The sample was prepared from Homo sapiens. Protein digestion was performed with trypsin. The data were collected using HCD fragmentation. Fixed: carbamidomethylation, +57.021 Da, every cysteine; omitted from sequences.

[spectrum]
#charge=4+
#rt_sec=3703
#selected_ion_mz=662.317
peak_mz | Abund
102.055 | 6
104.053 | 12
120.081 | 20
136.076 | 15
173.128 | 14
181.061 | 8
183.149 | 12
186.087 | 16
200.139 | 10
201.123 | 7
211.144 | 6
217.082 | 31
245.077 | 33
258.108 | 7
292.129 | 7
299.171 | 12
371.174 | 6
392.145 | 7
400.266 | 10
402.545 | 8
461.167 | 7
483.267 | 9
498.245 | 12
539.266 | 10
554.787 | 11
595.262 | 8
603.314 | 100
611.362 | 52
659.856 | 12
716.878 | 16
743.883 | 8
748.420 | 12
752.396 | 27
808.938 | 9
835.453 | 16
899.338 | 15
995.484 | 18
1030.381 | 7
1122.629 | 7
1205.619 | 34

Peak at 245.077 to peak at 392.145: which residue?
With a residue mass of 147.068, phenylalanine (F) matches the gap of 147.068.

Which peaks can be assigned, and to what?
y3 +PRK = 400.266, y5 +PN = 611.362, y6 +H = 748.420, y7 +S = 835.453, y8 +C = 995.484, y8^2 = 498.245, y9^2 +L = 554.787, y10 +P = 1205.619, y10^2 = 603.314, y10^3 = 402.545, y11^2 +L = 659.856, y12^2 +N = 716.878, y13^2 +A = 752.396, y14^2 +I = 808.938, b2 +DE = 245.077, b3 +F = 392.145, b7 = 899.338, b8 +M = 1030.381, y13-NH3^2 = 743.883, b4-H2O = 461.167, a2 = 217.082, internal LP-CO = 183.149, internal AN = 186.087, internal LP = 211.144, internal QE = 258.108, internal YQ = 292.129, internal IAN = 299.171, internal PLC = 371.174, internal PLCSH = 595.262, imm. E = 102.055, imm. M = 104.053, imm. F = 120.081, imm. Y = 136.076

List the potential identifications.
DEFSYQEMIANLPLCSHPNPRK
Match confidence: 99%

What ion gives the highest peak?
That's y10^2 at m/z 603.314, in other words the last 10 residues (PLCSHPNPRK), charge 2+.